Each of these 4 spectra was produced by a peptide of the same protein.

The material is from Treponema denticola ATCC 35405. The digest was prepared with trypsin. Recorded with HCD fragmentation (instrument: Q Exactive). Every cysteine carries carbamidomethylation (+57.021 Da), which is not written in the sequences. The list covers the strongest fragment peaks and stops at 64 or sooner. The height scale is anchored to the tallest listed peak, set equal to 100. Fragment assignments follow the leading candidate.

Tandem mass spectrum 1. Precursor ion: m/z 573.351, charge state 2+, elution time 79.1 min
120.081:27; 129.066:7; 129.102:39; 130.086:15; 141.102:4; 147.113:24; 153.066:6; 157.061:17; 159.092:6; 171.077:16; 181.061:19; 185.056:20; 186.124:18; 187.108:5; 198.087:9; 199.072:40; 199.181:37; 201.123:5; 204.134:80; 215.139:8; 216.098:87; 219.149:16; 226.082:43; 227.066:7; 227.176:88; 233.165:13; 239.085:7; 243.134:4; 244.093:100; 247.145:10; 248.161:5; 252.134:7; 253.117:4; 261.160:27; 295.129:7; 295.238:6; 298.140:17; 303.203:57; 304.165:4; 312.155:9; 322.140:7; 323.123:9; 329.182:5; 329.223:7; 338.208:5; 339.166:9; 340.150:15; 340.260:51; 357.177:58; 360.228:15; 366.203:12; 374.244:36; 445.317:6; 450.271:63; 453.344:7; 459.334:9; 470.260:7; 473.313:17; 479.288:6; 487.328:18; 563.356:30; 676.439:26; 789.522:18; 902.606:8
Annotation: 120.081 -> imm. F; 129.102 -> y1-H2O; 130.086 -> y1-NH3; 147.113 -> y1; 186.124 -> y2-H2O; 187.108 -> y2-NH3; 199.181 -> int. LL-CO; 204.134 -> y2; 215.139 -> int. EL-CO; 216.098 -> a2; 219.149 -> int. FV-CO; 226.082 -> b2-H2O; 227.066 -> b2-NH3; 227.176 -> int. LL; 233.165 -> int. IF-CO; 243.134 -> int. EL; 244.093 -> b2; 247.145 -> int. FV; 261.160 -> int. IF; 303.203 -> y3; 304.165 -> int. FVG; 329.182 -> a3; 339.166 -> b3-H2O; 340.150 -> b3-NH3; 340.260 -> int. LLL; 357.177 -> b3; 360.228 -> int. IFV; 374.244 -> int. LIF; 450.271 -> y4; 453.344 -> int. LLLI; 470.260 -> b4; 473.313 -> int. LIFV; 487.328 -> int. LLIF; 563.356 -> y5; 676.439 -> y6; 789.522 -> y7; 902.606 -> y8
Hits: {"NELLLIFVGK": "99%"}

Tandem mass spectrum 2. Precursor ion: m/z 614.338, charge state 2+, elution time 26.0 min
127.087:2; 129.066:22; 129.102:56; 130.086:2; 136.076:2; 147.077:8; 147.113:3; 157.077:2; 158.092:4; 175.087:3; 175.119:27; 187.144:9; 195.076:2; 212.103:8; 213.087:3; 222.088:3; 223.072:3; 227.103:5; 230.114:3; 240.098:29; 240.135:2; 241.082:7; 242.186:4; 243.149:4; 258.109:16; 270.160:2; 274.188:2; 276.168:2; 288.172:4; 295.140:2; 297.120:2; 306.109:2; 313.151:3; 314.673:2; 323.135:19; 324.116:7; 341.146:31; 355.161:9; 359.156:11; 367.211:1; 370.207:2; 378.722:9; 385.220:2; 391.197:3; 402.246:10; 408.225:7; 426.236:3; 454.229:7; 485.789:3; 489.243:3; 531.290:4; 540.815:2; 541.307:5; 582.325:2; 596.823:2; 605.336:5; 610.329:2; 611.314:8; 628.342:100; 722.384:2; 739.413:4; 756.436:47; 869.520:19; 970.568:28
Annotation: 158.092 -> y1-NH3; 175.119 -> y1; 227.103 -> int. PE; 230.114 -> a2; 240.098 -> b2-H2O; 241.082 -> b2-NH3; 242.186 -> int. IK; 258.109 -> b2; 274.188 -> y2; 314.673 -> y5 2+; 341.146 -> b3-H2O; 355.161 -> int. PEQ; 359.156 -> b3; 370.207 -> y6-NH3 2+; 378.722 -> y6 2+; 385.220 -> y3-NH3; 402.246 -> y3; 454.229 -> b4-H2O; 485.789 -> y8 2+; 531.290 -> y4; 540.815 -> y9-H2O 2+; 541.307 -> y9-NH3 2+; 582.325 -> b5-H2O; 605.336 -> prec-H2O 2+; 610.329 -> y5-H2O; 611.314 -> y5-NH3; 628.342 -> y5; 739.413 -> y6-NH3; 756.436 -> y6; 869.520 -> y7; 970.568 -> y8
Hits: {"EQTIKPEQVR": "99%"}

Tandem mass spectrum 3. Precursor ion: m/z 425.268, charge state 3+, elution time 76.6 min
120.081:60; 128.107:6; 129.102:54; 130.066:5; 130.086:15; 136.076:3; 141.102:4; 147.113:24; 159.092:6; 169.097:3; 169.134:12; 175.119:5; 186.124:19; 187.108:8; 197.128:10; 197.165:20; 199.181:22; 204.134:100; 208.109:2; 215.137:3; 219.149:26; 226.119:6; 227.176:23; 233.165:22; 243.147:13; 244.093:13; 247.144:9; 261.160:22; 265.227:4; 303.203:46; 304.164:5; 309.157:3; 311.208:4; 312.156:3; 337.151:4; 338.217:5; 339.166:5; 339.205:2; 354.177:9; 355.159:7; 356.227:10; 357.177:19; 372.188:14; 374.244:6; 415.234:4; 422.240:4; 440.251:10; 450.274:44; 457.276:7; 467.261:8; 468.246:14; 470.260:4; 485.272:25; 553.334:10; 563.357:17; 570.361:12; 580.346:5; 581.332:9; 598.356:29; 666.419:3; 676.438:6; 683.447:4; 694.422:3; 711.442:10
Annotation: 120.081 -> imm. F; 129.102 -> y1-H2O; 130.086 -> y1-NH3; 147.113 -> y1; 186.124 -> y2-H2O; 187.108 -> y2-NH3; 199.181 -> int. LL-CO; 204.134 -> y2; 219.149 -> int. FV-CO; 226.119 -> b2-NH3; 227.176 -> int. LL; 233.165 -> int. IF-CO; 243.147 -> b2; 244.093 -> int. NE; 247.144 -> int. FV; 261.160 -> int. IF; 303.203 -> y3; 304.164 -> int. FVG; 339.166 -> int. NEL-H2O; 354.177 -> b3-H2O; 355.159 -> b3-NH3; 356.227 -> b6 2+; 357.177 -> int. NEL; 372.188 -> b3; 374.244 -> int. LIF; 450.274 -> y4; 457.276 -> a4; 467.261 -> b4-H2O; 468.246 -> b4-NH3; 470.260 -> int. NELL; 485.272 -> b4; 563.357 -> y5; 570.361 -> a5; 580.346 -> b5-H2O; 581.332 -> b5-NH3; 598.356 -> b5; 676.438 -> y6; 683.447 -> a6; 711.442 -> b6
Hits: {"KNELLLIFVGK": "99%"}

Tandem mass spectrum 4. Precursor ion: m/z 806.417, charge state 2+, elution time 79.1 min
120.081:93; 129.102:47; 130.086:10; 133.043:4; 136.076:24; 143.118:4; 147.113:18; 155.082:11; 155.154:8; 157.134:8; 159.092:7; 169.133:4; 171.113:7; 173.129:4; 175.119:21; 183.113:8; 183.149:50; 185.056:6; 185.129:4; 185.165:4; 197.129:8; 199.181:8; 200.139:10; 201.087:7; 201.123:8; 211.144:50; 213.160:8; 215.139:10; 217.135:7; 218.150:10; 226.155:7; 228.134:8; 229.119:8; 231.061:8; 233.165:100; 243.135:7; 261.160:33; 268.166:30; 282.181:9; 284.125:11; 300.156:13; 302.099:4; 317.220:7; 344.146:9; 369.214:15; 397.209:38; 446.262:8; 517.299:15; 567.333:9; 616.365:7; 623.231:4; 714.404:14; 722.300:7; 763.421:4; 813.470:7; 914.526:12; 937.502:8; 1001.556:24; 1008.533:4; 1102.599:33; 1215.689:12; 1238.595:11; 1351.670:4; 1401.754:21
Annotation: 120.081 -> imm. F; 129.102 -> y1-H2O; 130.086 -> y1-NH3; 147.113 -> y1; 200.139 -> y2-H2O; 201.123 -> y2-NH3; 218.150 -> y2; 233.165 -> a2; 261.160 -> b2; 300.156 -> int. VAE; 302.099 -> int. DDA; 317.220 -> y3; 344.146 -> int. LDD; 446.262 -> y4; 517.299 -> y5; 616.365 -> y6; 937.502 -> y9; 1008.533 -> y10; 1238.595 -> y12; 1351.670 -> y13
Hits: {"FILDDASSFVAEVAK": "99%"}

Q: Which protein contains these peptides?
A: Uncharacterized protein (TDE_0843, Q73PF6).

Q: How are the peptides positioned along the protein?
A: EQTIKPEQVR (50-59), FILDDASSFVAEVAK (81-95), KNELLLIFVGK (131-141), NELLLIFVGK (132-141).

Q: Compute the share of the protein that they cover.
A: 11% of the protein: 36 of 341 residues.